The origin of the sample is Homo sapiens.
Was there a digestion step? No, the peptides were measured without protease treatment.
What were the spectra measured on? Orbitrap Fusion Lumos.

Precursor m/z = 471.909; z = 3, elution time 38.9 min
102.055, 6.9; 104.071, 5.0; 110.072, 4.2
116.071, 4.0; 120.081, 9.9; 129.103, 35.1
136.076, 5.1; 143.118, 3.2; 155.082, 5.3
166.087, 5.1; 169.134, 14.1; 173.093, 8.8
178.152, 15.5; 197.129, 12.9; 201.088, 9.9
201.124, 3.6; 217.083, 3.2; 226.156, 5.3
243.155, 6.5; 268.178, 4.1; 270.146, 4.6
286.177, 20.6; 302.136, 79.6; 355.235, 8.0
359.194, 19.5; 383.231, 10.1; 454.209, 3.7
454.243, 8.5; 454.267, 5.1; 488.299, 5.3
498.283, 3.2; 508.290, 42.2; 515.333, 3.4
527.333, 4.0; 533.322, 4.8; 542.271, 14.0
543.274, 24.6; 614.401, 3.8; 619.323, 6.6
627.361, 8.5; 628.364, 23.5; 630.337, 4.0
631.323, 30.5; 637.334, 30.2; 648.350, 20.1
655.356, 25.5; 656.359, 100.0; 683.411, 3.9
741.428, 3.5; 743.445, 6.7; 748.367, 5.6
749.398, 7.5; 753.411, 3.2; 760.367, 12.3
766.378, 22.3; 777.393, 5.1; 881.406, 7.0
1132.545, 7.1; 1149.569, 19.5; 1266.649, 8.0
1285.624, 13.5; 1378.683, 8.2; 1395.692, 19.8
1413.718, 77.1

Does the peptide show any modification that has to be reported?
None to report.

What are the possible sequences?
KRFTDEESRVF [99%]

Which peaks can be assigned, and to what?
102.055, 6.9 imm(E); 104.071, 5.0 ?; 110.072, 4.2 ?
116.071, 4.0 ?; 120.081, 9.9 imm(F); 129.103, 35.1 ?
136.076, 5.1 ?; 143.118, 3.2 ?; 155.082, 5.3 ?
166.087, 5.1 y1; 169.134, 14.1 ?; 173.093, 8.8 ?
178.152, 15.5 ?; 197.129, 12.9 ?; 201.088, 9.9 ?
201.124, 3.6 ?; 217.083, 3.2 ?; 226.156, 5.3 ?
243.155, 6.5 ?; 268.178, 4.1 b2-NH3; 270.146, 4.6 ?
286.177, 20.6 ?; 302.136, 79.6 ?; 355.235, 8.0 ?
359.194, 19.5 ?; 383.231, 10.1 ?; 454.209, 3.7 ?
454.243, 8.5 ?; 454.267, 5.1 ?; 488.299, 5.3 ?
498.283, 3.2 ?; 508.290, 42.2 y4; 515.333, 3.4 ?
527.333, 4.0 ?; 533.322, 4.8 b4; 542.271, 14.0 ?
543.274, 24.6 ?; 614.401, 3.8 ?; 619.323, 6.6 y5-H2O
627.361, 8.5 ?; 628.364, 23.5 ?; 630.337, 4.0 b5-H2O
631.323, 30.5 b5-NH3; 637.334, 30.2 y5; 648.350, 20.1 b5
655.356, 25.5 ?; 656.359, 100.0 ?; 683.411, 3.9 ?
741.428, 3.5 ?; 743.445, 6.7 ?; 748.367, 5.6 y6-H2O
749.398, 7.5 a6; 753.411, 3.2 ?; 760.367, 12.3 b6-NH3
766.378, 22.3 y6; 777.393, 5.1 b6; 881.406, 7.0 y7
1132.545, 7.1 b9-NH3; 1149.569, 19.5 b9; 1266.649, 8.0 ?
1285.624, 13.5 y10; 1378.683, 8.2 ?; 1395.692, 19.8 ?
1413.718, 77.1 prec